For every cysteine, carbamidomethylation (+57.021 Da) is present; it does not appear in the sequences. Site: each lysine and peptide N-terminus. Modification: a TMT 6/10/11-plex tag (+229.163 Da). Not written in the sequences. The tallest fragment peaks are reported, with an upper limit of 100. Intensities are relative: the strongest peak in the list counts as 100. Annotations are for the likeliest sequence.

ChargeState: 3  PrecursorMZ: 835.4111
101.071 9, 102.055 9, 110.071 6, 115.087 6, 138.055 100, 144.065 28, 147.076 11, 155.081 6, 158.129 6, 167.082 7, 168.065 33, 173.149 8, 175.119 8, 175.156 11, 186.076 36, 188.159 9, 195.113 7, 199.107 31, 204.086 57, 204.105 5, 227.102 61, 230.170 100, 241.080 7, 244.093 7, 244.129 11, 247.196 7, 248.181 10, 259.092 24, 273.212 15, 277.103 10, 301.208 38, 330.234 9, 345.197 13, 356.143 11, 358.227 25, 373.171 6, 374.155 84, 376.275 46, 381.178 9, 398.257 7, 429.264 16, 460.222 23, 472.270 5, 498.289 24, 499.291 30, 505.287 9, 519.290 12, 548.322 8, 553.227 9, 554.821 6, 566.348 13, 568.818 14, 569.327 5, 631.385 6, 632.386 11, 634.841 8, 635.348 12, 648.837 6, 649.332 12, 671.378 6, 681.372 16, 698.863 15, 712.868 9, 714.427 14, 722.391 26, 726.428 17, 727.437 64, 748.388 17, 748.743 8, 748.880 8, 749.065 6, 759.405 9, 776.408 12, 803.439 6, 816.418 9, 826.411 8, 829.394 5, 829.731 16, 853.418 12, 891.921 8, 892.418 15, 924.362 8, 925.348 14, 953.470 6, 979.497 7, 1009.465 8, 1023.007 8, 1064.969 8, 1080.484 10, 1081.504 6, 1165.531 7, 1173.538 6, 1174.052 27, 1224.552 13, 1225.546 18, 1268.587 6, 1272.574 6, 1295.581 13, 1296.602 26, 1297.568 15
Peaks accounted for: imm. Q 101.071; intact tag 230.170; b1 345.197; y1 376.275; b2 460.222; b5++ 519.290; y3 548.322; b6++ 568.818; y4 635.348; b7++ 648.837; b8++ 712.868; y5 722.391; b9++ 748.388; precursor-H2O+++ 829.394; precursor-NH3+++ 829.731; b12++ 891.921; b12++ isotope 892.418; y8 1009.465; y15++ 1023.007; b16++ 1064.969; y9 1080.484
Ranked matches:
1. DDGKYVCQAGDDSSGDK: near certain, 99%
PTMs: only the fixed ones; Elemental formula: C95[13C]12H169N24[15N]3O39S; Error: +0.4 ppm; Intensity explained: 23%; Bonds covered: 11 of 16; From protein: Polymeric immunoglobulin receptor (PIGR, A0A9L0T780); Protein positions: 315-331; Species: Equus caballus; Peptide ends: one end was not made by the enzyme; Order not fixed by the main ion series: G3-Y5, G10-D12, G15-D16

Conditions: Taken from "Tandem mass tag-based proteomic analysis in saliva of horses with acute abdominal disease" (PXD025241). The biological material was derived from Equus caballus. Peptides were generated by digestion with trypsin. Analysis was carried out on Q Exactive Plus.